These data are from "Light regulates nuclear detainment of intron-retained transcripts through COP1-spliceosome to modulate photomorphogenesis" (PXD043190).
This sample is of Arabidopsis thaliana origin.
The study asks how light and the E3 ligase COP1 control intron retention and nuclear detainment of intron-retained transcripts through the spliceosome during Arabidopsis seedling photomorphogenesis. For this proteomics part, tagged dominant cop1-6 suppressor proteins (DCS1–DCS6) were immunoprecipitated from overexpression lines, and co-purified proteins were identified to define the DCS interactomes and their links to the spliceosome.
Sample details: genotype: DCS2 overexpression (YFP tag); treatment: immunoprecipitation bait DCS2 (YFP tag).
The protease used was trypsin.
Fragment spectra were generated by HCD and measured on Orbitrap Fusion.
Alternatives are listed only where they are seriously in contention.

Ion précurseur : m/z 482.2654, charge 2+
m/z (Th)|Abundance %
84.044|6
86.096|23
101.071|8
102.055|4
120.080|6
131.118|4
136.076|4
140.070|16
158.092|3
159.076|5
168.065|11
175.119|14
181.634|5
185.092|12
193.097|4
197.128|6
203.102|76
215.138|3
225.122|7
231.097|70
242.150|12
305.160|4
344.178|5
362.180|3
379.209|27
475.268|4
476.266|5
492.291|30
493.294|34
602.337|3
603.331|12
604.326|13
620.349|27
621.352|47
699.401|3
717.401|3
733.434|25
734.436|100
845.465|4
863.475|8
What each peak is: immonium E-18 (84.044), immonium L/I (86.096), immonium Q (101.071), immonium E (102.055), immonium F (120.080), y(1)-17 (158.092), y(1) (175.119), a(2) (203.102), b(2) (231.097), int. LQ (242.150), y(2)-17 (305.160), b(3) (344.178), y(3)-17 (362.180), y(3) (379.209), y(4)-17 (475.268), y(4) (492.291), y(5) (620.349), y(6) (733.434)
ID: TELQLGFR
Estimated confidence: very high
Modifications: none | Precursor error: -2.4 ppm | Backbone bonds with an ion: 5 of 7 | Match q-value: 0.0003 | Neutral mass: 962.516 Da | Order taken from the database: T1-E2, G6-F7